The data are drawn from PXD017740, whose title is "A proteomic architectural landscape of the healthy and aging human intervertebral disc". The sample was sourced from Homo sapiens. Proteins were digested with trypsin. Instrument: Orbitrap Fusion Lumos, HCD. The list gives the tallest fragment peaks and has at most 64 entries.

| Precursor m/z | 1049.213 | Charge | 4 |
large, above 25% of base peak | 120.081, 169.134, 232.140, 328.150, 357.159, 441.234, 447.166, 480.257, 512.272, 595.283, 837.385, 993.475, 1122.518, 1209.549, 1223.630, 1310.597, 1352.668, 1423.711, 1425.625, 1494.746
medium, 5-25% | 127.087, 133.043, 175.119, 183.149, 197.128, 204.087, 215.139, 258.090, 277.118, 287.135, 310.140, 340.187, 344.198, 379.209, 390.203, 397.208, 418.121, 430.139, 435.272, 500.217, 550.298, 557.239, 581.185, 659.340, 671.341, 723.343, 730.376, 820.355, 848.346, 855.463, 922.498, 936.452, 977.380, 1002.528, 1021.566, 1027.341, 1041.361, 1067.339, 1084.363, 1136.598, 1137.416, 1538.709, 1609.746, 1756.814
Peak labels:
- 120.08: F immonium
- 133.04: C(cam) immonium
- 169.13: int PV-CO
- 175.12: y1
- 197.13: int PV
- 232.14: y2
- 258.09: int C[+57.0215]P
- 287.14: b2
- 310.14: int PTE-H2O
- 328.15: int PTE
- 340.19: int PLE
- 344.20: int PVF
- 357.16: int C[+57.0215]PV
- 379.21: y3
- 397.21: int GPLE
- 418.12: int C[+57.0215]PC[+57.0215]
- 430.14: b3-NH3
- 441.23: int PTEL
- 447.17: b3
- 480.26: y4
- 500.22: int PLEC[+57.0215]
- 512.27: int PTELA
- 581.19: int PC[+57.0215]C[+57.0215]Y
- 595.28: y5
- 659.34: int PTELAF
- 671.34: int PVFPTE
- 723.34: y6
- 820.36: y7-NH3
- 837.39: y7
- 936.45: y8
- 993.48: y9
- 1027.34: b7
- 1067.34: b8-NH3
- 1084.36: b8
- 1122.52: y10
- 1209.55: y11
- 1310.60: y12
- 1425.63: y13
- 1538.71: y14
- 1609.75: y15
- 1756.81: y16
Sequences that fit:
  DK[+43.0058]C[+57.0215]PC[+57.0215]C[+57.0215]YGPLEC[+57.0215]PVFPTELAFALDTSEGVNQDTFGR | 85%
  something unlisted | 15%
Mods: carbamylation on K2, carbamidomethylation on C3, carbamidomethylation on C5, carbamidomethylation on C6 and carbamidomethylation on C12 | Calculated monoisotopic mass: 4192.8275 Da | Bonds covered: 20 of 35 | Source protein: Collagen alpha-3(VI) chain (COL6A3, P12111) | Location: 2385-2420 | Species: Homo sapiens | Measured neutral mass: 4192.823 Da | Residues whose order the peaks leave open: D1-K2, P4-Y7, P9-A20